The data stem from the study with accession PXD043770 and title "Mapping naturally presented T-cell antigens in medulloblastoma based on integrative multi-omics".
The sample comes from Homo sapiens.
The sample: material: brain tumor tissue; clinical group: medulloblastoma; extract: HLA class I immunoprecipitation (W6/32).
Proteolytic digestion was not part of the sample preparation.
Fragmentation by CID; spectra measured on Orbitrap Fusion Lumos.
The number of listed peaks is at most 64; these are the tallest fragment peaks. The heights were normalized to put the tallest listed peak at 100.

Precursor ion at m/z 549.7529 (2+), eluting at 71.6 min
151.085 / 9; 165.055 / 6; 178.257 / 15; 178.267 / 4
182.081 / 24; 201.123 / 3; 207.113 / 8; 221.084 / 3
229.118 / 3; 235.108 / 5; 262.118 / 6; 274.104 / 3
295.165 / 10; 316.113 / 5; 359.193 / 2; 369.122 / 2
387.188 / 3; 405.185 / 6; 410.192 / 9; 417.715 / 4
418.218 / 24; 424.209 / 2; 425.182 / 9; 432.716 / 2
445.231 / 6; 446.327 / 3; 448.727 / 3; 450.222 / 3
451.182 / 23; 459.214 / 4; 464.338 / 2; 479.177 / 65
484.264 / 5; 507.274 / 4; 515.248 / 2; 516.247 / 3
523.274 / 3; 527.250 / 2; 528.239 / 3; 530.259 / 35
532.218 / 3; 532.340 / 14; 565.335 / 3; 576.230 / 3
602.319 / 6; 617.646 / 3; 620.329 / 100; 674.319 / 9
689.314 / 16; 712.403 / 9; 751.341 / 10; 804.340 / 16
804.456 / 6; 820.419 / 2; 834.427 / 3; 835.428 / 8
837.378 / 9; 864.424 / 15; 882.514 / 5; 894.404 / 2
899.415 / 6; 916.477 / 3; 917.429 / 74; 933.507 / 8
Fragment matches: y1 = 182.08; y2 = 295.17; y3 = 410.19; y4 = 523.27; y5 = 620.33; b3 = 316.11; b4 = 479.18; b5 = 576.23; b6 = 689.31; b7 = 804.34; b8 = 917.43; y5-H2O = 602.32; b8-H2O = 899.42; a4 = 451.18; internal-ID-CO = 201.12; internal-ID = 229.12
Putative IDs:
- AEDYPIDLY	99%
Molecular formula: C51H71N9O18 | Monoisotopic mass: 1097.4917 Da | Explained intensity: 55% | Cleavages seen: 6 of 8 | Source protein: Integrin beta-1 (ITGB1, P05556) | Position in protein: 138-146 | Organism: Homo sapiens | Neutral mass: 1097.491 Da